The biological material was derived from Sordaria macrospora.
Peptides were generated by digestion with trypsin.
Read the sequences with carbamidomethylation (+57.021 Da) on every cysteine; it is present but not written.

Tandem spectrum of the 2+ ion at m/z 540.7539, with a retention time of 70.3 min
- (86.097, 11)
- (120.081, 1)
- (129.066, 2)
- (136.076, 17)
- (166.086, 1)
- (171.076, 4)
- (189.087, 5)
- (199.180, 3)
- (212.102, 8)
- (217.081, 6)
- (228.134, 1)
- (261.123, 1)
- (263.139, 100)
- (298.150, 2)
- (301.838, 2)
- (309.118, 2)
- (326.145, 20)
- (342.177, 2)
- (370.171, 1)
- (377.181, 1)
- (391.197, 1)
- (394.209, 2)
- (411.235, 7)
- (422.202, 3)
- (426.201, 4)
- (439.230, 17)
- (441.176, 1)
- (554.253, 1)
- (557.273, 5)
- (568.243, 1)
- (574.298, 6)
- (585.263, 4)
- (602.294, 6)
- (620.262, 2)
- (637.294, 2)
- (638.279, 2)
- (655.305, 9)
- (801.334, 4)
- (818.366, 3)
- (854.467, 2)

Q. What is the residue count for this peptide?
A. Number of residues: 9.

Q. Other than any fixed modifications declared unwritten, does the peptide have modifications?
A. No modifications to list.

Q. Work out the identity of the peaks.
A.
| m/z | ion |
|---|---|
| 166.086 | y1 |
| 263.139 | y2 |
| 426.201 | y3 |
| 217.081 | b2 |
| 655.305 | b6 |
| 818.366 | b7 |
| 637.294 | b6-H2O |
| 638.279 | b6-NH3 |
| 801.334 | b7-NH3 |
| 189.087 | a2 |
| 212.102 | int PN |
| 228.134 | int NL |
| 261.123 | int YP |
| 326.145 | int PNN |
| 342.177 | int NNL |
| 391.197 | int NLY |
| 439.230 | int PNNL |
| 602.294 | int PNNLY |
| 86.097 | immonium L/I |
| 120.081 | immonium F |
| 136.076 | immonium Y |

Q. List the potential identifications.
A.
- TDPNNLYPF - almost certain, 98%

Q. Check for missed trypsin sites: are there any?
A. None.

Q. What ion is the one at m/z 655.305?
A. Peak at m/z 655.305, assigned b6: the first 6 residues (TDPNNL), charge 1+.